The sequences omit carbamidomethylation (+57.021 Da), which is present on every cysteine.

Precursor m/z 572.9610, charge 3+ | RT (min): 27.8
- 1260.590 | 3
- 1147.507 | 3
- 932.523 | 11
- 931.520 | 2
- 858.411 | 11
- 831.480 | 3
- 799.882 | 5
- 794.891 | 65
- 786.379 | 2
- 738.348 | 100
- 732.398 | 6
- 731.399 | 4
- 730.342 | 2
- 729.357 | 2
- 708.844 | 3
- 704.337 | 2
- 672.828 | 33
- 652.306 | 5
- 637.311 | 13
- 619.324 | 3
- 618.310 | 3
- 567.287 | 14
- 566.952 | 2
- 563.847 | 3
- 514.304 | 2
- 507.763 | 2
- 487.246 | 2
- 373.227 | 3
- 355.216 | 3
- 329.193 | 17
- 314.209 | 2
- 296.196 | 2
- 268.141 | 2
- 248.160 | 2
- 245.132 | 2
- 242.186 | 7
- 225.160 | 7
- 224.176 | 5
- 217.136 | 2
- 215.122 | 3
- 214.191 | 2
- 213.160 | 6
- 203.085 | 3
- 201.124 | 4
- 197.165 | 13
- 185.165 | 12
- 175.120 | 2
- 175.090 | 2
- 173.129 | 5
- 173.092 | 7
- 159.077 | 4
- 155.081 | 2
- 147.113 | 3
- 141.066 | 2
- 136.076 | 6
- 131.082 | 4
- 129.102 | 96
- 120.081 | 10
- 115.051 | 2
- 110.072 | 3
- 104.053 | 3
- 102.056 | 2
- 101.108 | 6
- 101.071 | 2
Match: KLMAMQRPGPYDRPG (high)
Modifications: none; Molecular formula: C74H121N23O20S2; Precursor mass error: +0.7 ppm; Matched intensity: 58%; Bond coverage: 9 of 14; Observed mass: 1715.861 Da
Identified fragments:
ion	m/z
y13++	738.348
y14++	794.891
y12++	672.828
y3	329.193
precursor-NH3+++	567.287
y11++	637.311
y8	858.411
b2-NH3	225.160
y2	173.092
b2	242.186
a1	101.108
immonium Y	136.076
b2-H2O	224.176
immonium M	104.053
int MA	203.085
b3-H2O	355.216
b3	373.227
y9++	507.763
y6	704.337
immonium Q	101.071
int LM-CO	217.136
a2	214.191
int AMQR	487.246
int MA-CO	175.090
precursor-H2O+++	566.952
int LM	245.132
y14-NH3++	786.379
y2-H2O	155.081

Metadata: The biological material was derived from Homo sapiens. Conditions of this sample: strain: HEK293T; medium: DMEM with 10% fetal calf serum and 2 mM glutamine; method: Q Exactive, HCD, label-free. Fragmentation by HCD.